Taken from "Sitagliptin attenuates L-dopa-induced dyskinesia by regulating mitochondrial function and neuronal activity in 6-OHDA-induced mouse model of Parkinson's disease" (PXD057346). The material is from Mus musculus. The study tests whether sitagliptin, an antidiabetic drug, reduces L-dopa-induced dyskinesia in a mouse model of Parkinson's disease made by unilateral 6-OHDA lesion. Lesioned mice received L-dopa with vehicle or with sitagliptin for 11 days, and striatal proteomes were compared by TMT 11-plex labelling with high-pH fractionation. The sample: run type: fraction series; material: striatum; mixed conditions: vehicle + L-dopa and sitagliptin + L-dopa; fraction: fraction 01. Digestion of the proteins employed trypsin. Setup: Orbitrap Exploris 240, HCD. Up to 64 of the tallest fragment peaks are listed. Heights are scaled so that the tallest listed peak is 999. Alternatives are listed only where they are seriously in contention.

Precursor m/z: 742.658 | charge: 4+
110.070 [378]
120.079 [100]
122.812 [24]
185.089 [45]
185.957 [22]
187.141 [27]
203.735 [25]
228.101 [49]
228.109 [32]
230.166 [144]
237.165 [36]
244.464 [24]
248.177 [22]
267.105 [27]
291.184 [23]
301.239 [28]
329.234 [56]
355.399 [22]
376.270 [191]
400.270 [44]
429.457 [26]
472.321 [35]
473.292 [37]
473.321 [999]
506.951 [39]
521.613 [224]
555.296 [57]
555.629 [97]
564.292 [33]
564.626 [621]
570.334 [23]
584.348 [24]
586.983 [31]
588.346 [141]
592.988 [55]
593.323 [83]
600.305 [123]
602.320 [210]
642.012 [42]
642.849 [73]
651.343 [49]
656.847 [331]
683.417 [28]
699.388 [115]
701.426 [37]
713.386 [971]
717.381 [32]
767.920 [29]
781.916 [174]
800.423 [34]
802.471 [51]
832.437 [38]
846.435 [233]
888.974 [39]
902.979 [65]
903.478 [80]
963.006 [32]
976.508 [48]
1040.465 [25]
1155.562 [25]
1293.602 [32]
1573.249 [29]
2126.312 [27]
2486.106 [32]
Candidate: (tmt)-VAPSSEERNIIHELFLTTLDPK(tmt)
Confidence: 99%
Theoretical neutral mass: 2966.6483 Da
Share of listed intensity explained: 81%
Protein's organism: Mus musculus
Measured neutral mass: 2966.603 Da
Fragment ions:
- 376.270: y1
- 473.321: y2
- 237.165: y2(2+)
- 588.346: y3
- 701.426: y4
- 802.471: y5
- 329.234: b1
- 400.270: b2
- 584.348: b4
- 800.423: b6
- 600.305: b9(2+)
- 656.847: b10(2+)
- 713.386: b11(2+)
- 781.916: b12(2+)
- 521.613: b12(3+)
- 846.435: b13(2+)
- 564.626: b13(3+)
- 902.979: b14(2+)
- 602.320: b14(3+)
- 976.508: b15(2+)
- 651.343: b15(3+)
- 832.437: b20(3+)
- 570.334: y3-H2O
- 683.417: y4-H2O
- 301.239: a1
- 185.089: internal-PS
- 267.105: internal-HE
- 110.070: imm. H
- 120.079: imm. F
- 230.166: cleaved tag
- 903.478: b14(2+) 13C